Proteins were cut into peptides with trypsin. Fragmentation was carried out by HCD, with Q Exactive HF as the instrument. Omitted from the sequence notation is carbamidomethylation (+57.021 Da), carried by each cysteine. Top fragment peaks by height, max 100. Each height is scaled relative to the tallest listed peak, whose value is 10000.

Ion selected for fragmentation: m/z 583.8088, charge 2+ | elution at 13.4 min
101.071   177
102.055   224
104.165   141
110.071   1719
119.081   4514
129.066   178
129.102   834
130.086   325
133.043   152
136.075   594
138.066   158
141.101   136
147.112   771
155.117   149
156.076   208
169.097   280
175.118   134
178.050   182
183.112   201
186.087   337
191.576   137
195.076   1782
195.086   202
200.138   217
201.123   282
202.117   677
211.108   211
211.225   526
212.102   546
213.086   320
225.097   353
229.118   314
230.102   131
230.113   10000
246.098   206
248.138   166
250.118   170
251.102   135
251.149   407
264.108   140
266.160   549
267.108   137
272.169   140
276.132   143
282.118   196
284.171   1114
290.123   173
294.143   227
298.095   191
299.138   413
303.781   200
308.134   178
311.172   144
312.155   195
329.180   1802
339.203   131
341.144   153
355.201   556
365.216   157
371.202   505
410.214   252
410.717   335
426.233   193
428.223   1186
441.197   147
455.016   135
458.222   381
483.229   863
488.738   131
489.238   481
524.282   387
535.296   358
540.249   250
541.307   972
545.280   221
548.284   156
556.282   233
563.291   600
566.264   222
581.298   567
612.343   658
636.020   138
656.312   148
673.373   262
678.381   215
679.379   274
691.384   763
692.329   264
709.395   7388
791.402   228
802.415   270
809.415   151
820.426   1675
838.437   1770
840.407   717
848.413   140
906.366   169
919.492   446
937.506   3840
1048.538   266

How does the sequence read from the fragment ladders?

Precursor: m/z 583.8088; charge: 2+; neutral mass: 1165.603 Da.

Series: y; read from: C-terminus; start: water plus a proton (19.018):
y1 147.112: +128.094 = K
y2 284.171: +137.059 = H
y3 371.202: +87.031 = S
y4 428.223: +57.021 = G
y5 541.307: +113.084 = L/I
y6 612.343: +71.036 = A
y7 709.395: +97.052 = P
y8 838.437: +129.042 = E
y9 937.506: +99.069 = V
The gap from the last y ion to the whole peptide (MH+) is 229.10, which corresponds to tentatively Q + T, order unknown

The b series is read from the N-terminus and starts from a proton (1.007):
b2 230.113: +229.106 = tentatively Q + T, order unknown
b3 329.180: +99.067 = V
b4 458.222: +129.042 = E

Partial sequence: <gap 229.106>VEPALGSHK. I and L are not distinguished.

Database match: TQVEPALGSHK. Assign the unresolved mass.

TQ weighs 229.106, for the gap of 229.106.
Whole peptide: calculated 1165.609 Da, measured 1165.603.

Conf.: very high, 99%
Identified fragments: 101.071: imm(Q), 102.055: imm(E), 110.071: imm(H), 129.102: y1-H2O, 130.086: y1-NH3, 141.101: int. PA-CO, 147.112: y1, 169.097: int. PA, 201.123: int. VE-CO, 202.117: a2, 211.108: int. VE-H2O, 212.102: b2-H2O, 213.086: b2-NH3, 225.097: int. SH, 229.118: int. VE, 230.113: b2, 264.108: int. GSH-H2O, 266.160: y2-H2O, 282.118: int. GSH, 284.171: y2, 311.172: b3-H2O, 312.155: b3-NH3, 329.180: b3, 339.203: int. PALG, 355.201: y7++, 371.202: y3, 410.214: y4-H2O, 410.717: y8-H2O++, 426.233: int. PALGS, 428.223: y4, 441.197: b4-NH3, 458.222: b4, 524.282: y5-NH3, 541.307: y5, 563.291: int. PALGSH, 612.343: y6, 691.384: y7-H2O, 709.395: y7, 820.426: y8-H2O, 838.437: y8, 919.492: y9-H2O, 937.506: y9, 1048.538: y10-NH3